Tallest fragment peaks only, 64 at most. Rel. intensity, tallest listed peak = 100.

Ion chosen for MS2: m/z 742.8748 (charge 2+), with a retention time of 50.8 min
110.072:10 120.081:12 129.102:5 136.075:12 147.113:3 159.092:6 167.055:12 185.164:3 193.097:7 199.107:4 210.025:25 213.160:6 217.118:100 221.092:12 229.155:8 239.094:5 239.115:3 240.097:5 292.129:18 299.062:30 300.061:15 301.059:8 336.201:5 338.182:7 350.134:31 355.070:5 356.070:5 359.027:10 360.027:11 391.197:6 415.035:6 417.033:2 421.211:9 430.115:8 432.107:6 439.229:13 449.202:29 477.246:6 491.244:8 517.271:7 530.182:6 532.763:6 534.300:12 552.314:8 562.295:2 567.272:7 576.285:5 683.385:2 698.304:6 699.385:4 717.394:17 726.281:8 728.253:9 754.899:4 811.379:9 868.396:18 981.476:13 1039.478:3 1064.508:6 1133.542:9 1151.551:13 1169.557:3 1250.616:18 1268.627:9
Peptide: VVHC[Carbamidomethyl]SDLGLTSVPT (confidence 99%)
PTMs: carbamidomethylation on C4 | Formula: C63H105N17O22S | Bonds covered: 6 of 13 | Protein's organism: Homo sapiens | Termini: one end was not made by the enzyme
Peak identities: y2 (217.118), b8 (868.396), b12-H2O (1250.616), b9 (981.476), b11-H2O (1151.551), imm(H) (110.072), b12 (1268.627), b7 (811.379), b9++ (491.244), b10-H2O (1064.508), b10-H2O++ (532.763), b3 (336.201), y2-H2O (199.107), b11 (1169.557)

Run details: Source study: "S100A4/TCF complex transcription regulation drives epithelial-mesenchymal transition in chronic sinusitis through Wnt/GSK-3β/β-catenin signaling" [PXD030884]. Biological source: Homo sapiens. Tissue proteins digested in solution with trypsin after DTT reduction and iodoacetamide alkylation, C18 cleanup; EASY-nLC 1000 C18 nanoLC, 90 min gradient, Q Exactive Plus Orbitrap, data-dependent top-10 HCD, label-free MaxQuant quantification. Protease used: trypsin. The method of fragmentation was HCD.